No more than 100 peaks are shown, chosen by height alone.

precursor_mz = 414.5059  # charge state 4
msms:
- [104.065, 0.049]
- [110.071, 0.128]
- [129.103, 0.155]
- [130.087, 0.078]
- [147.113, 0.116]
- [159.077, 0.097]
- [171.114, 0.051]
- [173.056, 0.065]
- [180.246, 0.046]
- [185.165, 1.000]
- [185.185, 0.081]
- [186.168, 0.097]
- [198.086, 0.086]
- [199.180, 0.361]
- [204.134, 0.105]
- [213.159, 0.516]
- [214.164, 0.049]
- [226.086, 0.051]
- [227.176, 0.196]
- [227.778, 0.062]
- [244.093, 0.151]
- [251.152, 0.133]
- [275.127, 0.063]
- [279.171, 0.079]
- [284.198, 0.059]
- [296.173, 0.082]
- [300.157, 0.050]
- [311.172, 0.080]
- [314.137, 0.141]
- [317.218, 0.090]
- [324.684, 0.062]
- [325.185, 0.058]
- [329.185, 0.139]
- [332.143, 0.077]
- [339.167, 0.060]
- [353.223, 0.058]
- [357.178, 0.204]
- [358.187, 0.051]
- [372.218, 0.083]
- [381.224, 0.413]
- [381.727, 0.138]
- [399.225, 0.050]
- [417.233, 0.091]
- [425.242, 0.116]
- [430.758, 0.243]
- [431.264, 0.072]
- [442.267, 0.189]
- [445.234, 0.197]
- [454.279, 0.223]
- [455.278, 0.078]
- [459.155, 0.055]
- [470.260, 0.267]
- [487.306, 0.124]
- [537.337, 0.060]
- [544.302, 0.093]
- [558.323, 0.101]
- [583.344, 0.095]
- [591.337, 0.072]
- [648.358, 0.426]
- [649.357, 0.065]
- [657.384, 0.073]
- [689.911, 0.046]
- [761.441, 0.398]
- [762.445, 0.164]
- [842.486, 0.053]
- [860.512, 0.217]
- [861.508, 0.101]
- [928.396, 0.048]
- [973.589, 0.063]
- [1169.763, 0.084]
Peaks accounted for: 147.11 is y1 | 204.13 is y2 | 317.22 is y3 | 454.28 is y4 | 591.34 is y5 | 296.17 is y5^2 | 648.36 is y6 | 324.68 is y6^2 | 761.44 is y7 | 381.22 is y7^2 | 860.51 is y8 | 430.76 is y8^2 | 973.59 is y9 | 487.31 is y9^2 | 227.18 is b2 | 284.20 is b3 | 399.23 is b4 | 470.26 is b5 | 583.34 is b6 | 129.10 is y1-H2O | 130.09 is y1-NH3 | 199.18 is a2 | 442.27 is a5 | 171.11 is int LG | 173.06 is int GN[+0.9840] | 185.17 is int IV-CO | 213.16 is int IV | 244.09 is int GN[+0.9840]A | 251.15 is int HL | 275.13 is int HH | 300.16 is int N[+0.9840]AI | 357.18 is int LGN[+0.9840]A | 445.23 is int LGHH | 110.07 is Imm-H | 186.17 is int IV-CO iso1 | 214.16 is int IV iso1 | 381.73 is y7^2 iso1 | 455.28 is y4 iso1 | 649.36 is y6 iso1 | 762.45 is y7 iso1 | 861.51 is y8 iso1
Putative peptide: LLGN[+0.9840]AIVIVLGHHLGK
Confidence: very high
Modified residues: deamidation on N4
Monoisotopic mass: 1653.9930 Da
Error: +0.9 ppm
Backbone bonds with an ion: 14 of 15
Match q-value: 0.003
Precursor neutral mass: 1653.994 Da
Residues whose order the peaks leave open: none

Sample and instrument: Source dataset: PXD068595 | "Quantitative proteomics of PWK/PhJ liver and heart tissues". Species: Mus musculus. Study of the PWK/PhJ mouse as a model of diet-induced steatohepatitis with cardiac dysfunction. Male and female mice housed at thermoneutral or room temperature were fed chow or Western diet, and liver and heart tissues were profiled by label-free proteomics. The sample: strain: PWK/PhJ; material: heart. Digestion: trypsin. Fragment spectra were generated by HCD and measured on Orbitrap Exploris 480.